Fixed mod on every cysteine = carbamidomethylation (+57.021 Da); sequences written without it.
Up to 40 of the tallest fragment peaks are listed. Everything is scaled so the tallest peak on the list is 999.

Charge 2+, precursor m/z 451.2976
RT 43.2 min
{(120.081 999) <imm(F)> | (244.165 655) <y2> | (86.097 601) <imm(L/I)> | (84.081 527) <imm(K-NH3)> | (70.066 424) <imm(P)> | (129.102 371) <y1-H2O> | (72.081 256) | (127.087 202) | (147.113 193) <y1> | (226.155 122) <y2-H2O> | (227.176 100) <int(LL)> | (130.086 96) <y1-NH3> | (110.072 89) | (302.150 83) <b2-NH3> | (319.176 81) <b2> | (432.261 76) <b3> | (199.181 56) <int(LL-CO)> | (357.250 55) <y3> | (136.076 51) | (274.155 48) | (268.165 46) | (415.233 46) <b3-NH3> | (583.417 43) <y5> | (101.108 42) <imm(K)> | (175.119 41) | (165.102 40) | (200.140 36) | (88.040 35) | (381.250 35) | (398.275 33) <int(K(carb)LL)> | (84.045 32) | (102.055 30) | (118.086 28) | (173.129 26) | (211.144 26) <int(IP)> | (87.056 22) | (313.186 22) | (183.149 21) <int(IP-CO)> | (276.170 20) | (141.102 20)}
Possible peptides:
- FK(carb)LLIPK (favoured)
- (carb)-FKLLIPK (outside chance)

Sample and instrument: The enzyme used for digestion was trypsin. The peptide ions were fragmented by HCD.